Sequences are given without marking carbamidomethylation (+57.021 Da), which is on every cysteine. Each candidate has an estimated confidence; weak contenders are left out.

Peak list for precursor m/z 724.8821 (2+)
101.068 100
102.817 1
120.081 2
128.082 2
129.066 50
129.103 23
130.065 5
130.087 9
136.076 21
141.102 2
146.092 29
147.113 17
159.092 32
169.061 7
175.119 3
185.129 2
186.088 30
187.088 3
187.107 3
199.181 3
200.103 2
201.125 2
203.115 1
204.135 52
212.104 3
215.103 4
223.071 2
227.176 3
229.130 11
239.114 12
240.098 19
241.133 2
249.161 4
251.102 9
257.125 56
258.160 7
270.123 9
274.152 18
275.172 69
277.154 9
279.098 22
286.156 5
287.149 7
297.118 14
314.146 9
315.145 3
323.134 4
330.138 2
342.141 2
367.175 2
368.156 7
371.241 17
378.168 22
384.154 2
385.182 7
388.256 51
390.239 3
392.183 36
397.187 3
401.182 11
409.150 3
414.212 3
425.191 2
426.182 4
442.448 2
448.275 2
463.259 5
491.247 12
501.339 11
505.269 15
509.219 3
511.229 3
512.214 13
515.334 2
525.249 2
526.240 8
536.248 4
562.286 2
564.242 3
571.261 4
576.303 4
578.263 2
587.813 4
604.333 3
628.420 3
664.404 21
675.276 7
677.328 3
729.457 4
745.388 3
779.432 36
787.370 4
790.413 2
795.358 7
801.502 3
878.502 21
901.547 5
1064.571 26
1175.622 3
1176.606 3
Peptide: AGQQWVDYLLAGK
Reliability: 99%
Chemical formula: C67H101N17O19 | Share of listed intensity explained: 69% | Backbone bonds with an ion: 11 of 12 | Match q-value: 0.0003 | Protein match: 5'-Nucleotidase C-terminal domain-containing protein (HMPREF9195_01411, A0AA87NRB0)
Ion assignments:
147.11	y1+
204.14	y2+
275.17	y3+
388.26	y4+
501.34	y5+
664.40	y6+
779.43	y7+
878.50	y8+
1064.57	y9+
129.07	b2+
257.13	b3+
385.18	b4+
571.26	b5+
129.10	y1-H2O+
130.09	y1-NH3+
187.11	y2-NH3+
1175.62	y10-NH3+
587.81	y10-H2O++
239.11	b3-H2O+
240.10	b3-NH3+
367.18	b4-H2O+
368.16	b4-NH3+
229.13	a3+
185.13	int. LA
186.09	int. GQ
199.18	int. LL-CO
215.10	int. VD
227.18	int. LL
249.16	int. YL-CO
251.10	int. DY-CO
258.16	int. WV-CO
277.15	int. YL
279.10	int. DY
286.16	int. WV
287.15	int. QW-CO
314.15	int. GQQ
315.15	int. QW
378.17	int. VDY
390.24	int. YLL
392.18	int. DYL
401.18	int. WVD
414.21	int. QWV
491.25	int. VDYL
505.27	int. DYLL
136.08	imm. Y
159.09	imm. W

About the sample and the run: Sample details: material: cell pellet. The proteins had been digested by trypsin. Instrument used: Q Exactive.